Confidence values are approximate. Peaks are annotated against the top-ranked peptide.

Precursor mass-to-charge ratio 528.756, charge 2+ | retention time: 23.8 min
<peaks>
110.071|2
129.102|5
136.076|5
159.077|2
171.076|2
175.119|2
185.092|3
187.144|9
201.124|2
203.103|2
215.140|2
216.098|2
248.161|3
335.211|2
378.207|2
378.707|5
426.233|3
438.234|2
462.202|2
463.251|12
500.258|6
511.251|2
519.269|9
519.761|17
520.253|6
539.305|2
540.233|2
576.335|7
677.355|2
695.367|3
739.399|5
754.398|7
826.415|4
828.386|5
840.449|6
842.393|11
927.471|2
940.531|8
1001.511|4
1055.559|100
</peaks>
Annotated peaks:
- 438.234: y4
- 695.367: y6 +EK
- 826.415: y7 +M
- 927.471: y8 +T
- 129.102: y1-H2O
- 677.355: y6-H2O
- 203.103: a2
Ranking: {"ETMEKGFSK": "good"}
Modifications: none
Elemental formula: C45H73N11O16S
Calculated monoisotopic mass: 1055.4957 Da
Intensity explained: 7%
Bond coverage: 4 of 8
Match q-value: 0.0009
Protein: Ubiquitin-like protein 4A (UBL4A, P11441)
Protein positions: 149-157
Measured neutral mass: 1055.497 Da

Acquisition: Species sampled: Homo sapiens. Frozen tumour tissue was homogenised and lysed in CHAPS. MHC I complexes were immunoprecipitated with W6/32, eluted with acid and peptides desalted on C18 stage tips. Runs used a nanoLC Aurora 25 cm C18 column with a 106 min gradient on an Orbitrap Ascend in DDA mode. Sample details: material: primary tumor tissue (colon); clinical group: colorectal adenocarcinoma; extract: HLA class I peptides (W6/32 immunoprecipitation). Which protease was used? None; the peptides were measured undigested. The experiment used Orbitrap Ascend as its mass spectrometer.